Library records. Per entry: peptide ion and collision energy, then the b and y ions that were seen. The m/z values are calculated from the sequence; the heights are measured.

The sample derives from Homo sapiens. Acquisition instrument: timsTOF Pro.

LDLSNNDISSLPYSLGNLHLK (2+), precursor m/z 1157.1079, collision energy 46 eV
260.197	10 y2
342.202	57 b3
397.256	72 y3
510.340	26 y4
543.277	75 b5
624.383	62 y5
657.320	74 b6
681.404	64 y6
772.347	11 b7
794.488	69 y7
881.520	11 y8
885.431	21 b8
972.463	10 b9
1044.584	33 y9
1059.495	44 b10
1141.636	100 y10
1172.579	26 b11
1254.720	58 y11
1269.632	30 b12
1428.785	26 y13
1432.695	64 b13

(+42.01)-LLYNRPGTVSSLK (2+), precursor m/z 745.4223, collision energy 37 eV
260.197	45 y2
269.186	43 b2
347.229	80 y3
432.249	43 b3
434.261	54 y4
533.329	43 y5
546.292	29 b4
634.377	48 y6
702.393	100 b5
788.451	57 y8
856.468	30 b7
944.552	33 y9
957.515	25 b8
1056.584	21 b9
1058.595	47 y10
1143.616	41 b10
1221.659	19 y11
1230.648	21 b11
1343.732	23 b12

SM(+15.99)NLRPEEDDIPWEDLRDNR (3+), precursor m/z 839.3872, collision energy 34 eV
289.162	73 y2
337.191	75 y5²⁺
600.791	88 y9²⁺
602.251	100 b10²⁺
657.333	75 y10²⁺
673.374	39 y5
715.356	66 b6
772.360	53 y12²⁺
836.882	54 y13²⁺
901.403	21 y14²⁺
1088.468	43 b9
1114.500	35 b18²⁺
1141.543	42 y18²⁺
1203.495	50 b10
1313.660	39 y10

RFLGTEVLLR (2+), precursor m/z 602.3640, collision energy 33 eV
304.177	33 b2
401.287	32 y3
474.282	44 b4
500.355	55 y4
575.330	78 b5
704.373	54 b6
730.446	52 y6
787.467	55 y7
803.441	96 b7
900.551	71 y8
916.525	100 b8
1029.609	25 b9
1047.620	51 y9

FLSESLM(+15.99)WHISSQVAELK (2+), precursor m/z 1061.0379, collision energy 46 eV
260.197	100 y2
261.160	62 b2
348.192	69 b3
389.239	83 y3
460.277	97 y4
477.234	66 b4
564.266	73 b5
687.404	34 y6
774.436	54 y7
861.468	44 y8
974.552	45 y9
1010.465	27 b8
1111.611	11 y10
1147.524	52 b9
1260.608	44 b10

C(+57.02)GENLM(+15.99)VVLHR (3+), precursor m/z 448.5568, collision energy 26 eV
312.178	100 y2
347.102	52 b3
425.262	97 y3
461.145	73 b4
524.330	61 y4
574.229	58 b5
623.399	57 y5
721.264	26 b6
770.434	63 y6
820.333	34 b7